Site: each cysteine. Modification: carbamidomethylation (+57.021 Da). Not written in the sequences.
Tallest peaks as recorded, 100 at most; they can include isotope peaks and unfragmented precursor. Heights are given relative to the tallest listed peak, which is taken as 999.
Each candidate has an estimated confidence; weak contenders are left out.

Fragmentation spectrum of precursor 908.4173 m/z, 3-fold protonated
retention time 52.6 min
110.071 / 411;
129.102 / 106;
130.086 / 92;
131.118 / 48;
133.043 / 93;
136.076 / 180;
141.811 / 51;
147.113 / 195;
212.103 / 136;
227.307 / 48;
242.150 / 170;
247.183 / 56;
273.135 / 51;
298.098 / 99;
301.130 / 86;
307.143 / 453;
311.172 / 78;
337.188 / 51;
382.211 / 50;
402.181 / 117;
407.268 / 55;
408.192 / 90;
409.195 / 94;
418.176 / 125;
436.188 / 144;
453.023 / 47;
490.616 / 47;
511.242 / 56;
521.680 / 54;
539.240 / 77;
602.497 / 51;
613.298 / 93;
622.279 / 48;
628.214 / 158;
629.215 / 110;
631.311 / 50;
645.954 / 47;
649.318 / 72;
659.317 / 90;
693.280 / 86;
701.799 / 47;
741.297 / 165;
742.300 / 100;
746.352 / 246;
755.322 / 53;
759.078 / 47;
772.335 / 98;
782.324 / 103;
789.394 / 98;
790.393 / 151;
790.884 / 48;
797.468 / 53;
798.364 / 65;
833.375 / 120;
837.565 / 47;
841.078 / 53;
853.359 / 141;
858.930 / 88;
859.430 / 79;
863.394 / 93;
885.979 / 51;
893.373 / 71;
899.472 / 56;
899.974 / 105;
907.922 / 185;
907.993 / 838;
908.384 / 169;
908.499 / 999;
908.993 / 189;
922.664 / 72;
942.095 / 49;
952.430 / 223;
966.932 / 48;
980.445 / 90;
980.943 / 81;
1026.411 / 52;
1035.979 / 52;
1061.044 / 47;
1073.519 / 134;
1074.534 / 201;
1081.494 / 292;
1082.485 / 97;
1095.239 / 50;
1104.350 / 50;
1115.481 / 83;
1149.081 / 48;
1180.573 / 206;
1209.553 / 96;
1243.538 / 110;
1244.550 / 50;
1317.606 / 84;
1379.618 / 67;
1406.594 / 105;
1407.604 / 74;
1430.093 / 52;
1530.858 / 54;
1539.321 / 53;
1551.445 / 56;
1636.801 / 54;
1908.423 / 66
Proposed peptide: IQCHNEAVYQYHVTFSPNVECK
Estimated confidence: 99%
Mods: only the fixed ones
Calculated monoisotopic mass: 2722.2268 Da
Intensity explained: 44%
Source protein: Piwi-like protein 2 (PIWIL2, Q8TC59)
Position in protein: 233-254
Species: Homo sapiens
Neutral mass: 2722.230 Da
Fragment ions: Imm-H = 110.071, y1-18 = 129.102, y1-17 = 130.086, Imm-C(cam) = 133.043, Imm-Y = 136.076, y1 = 147.113, PN internal = 212.103, b2 = 242.150, YH-28 internal = 273.135, CH internal = 298.098, YH internal = 301.130, y2 = 307.143, PNV internal = 311.172, b3 = 402.181, y7-18^2+ = 408.192, y3-18 = 418.176, y3 = 436.188, a4 = 511.242, b4 = 539.240, b10^2+ = 622.279, y11^2+ = 659.317, y6 = 746.352, b12^2+ = 772.335, b6 = 782.324, y7 = 833.375, b7 = 853.359, b14-18^2+ = 863.394, b8 = 952.430, y8 = 980.445, y17^2+ = 1035.979, y9 = 1081.494, b9 = 1115.481, y10 = 1180.573, b10 = 1243.538, b10 13C = 1244.550, y11 = 1317.606, b11 = 1406.594, b11 13C = 1407.604

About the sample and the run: The sample derives from Homo sapiens. Protease: trypsin. Precursors were fragmented using HCD.